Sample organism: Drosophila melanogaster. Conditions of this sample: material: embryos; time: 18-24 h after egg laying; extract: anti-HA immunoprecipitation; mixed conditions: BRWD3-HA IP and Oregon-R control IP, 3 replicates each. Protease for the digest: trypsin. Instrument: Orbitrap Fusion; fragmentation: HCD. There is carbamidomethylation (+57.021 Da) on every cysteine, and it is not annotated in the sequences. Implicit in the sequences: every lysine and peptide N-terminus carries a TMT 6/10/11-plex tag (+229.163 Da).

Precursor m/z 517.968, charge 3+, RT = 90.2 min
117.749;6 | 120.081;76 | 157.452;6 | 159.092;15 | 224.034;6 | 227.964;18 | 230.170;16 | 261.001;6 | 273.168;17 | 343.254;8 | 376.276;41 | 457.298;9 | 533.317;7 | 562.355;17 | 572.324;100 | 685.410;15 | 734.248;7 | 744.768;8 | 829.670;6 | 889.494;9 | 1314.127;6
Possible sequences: {"LNDLFGTWK": 0.99}
PTMs: only the fixed ones | Chemical formula: C68[13C]8H116N14[15N]2O18 | Calculated monoisotopic mass: 1550.8863 Da | Share of listed intensity explained: 81% | Bonds covered: 7 of 8 | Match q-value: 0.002 | Order taken from the database: F5-G6
Assignments: 120.081 = F immonium, 159.092 = W immonium, 230.170 = intact tag, 273.168 = y2-17^2, 343.254 = b1, 376.276 = y1, 457.298 = b2, 562.355 = y2, 572.324 = b3, 685.410 = b4, 889.494 = b6